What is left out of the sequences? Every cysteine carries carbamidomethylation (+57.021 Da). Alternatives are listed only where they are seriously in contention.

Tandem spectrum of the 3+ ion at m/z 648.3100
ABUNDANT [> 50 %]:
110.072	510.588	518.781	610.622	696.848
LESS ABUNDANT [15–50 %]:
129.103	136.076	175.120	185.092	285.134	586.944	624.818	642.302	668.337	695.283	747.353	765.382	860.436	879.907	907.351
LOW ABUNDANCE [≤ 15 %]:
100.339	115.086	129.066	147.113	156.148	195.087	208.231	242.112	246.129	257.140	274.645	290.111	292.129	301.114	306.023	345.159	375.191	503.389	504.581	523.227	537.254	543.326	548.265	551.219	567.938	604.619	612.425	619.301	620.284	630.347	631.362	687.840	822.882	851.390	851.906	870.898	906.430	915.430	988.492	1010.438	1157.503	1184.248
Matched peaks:
175.120  y1 +R
543.326  y5
630.347  y6 +S
518.781  y9++ +SYR
624.818  y11++ +PD
668.337  y12++ +S
696.848  y13++ +G
765.382  y14++ +H
822.882  y15++ +D
851.390  y16++ +G
567.938  y16+++
879.907  y17++ +G
586.944  y17+++
915.430  y18++ +A
610.622  y18+++
185.092  b2 +(ac)-AA
242.112  b3 +G
551.219  b6 +GDH
695.283  b8 +GS
907.351  b10 +PD
687.840  y13-H2O++
870.898  y17-H2O++
906.430  y18-H2O++
523.227  a6
642.302  precursor-H2O+++
129.066  internal AG
195.087  internal HG
301.114  internal AGGD
110.072  imm(H)
136.076  imm(Y)
Interpretation: (ac)-AAGGDHGSPDSYRSPLASR 90%
Molecular formula: C80H123N27O30; Error: +7.8 ppm; Explained intensity: 70%; Source protein: Adenylosuccinate lyase (ADSL, P30566); Organism: Homo sapiens; Residues whose order the peaks leave open: P9-D10, S11-R13, P15-S18

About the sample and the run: The sample was prepared from Homo sapiens. Sample conditions: run type: fraction series; material: kidney cortex biopsy, pooled; fraction: gel slice 13. The peptides come from proteins digested with trypsin. Mass spectrometer: Q Exactive HF.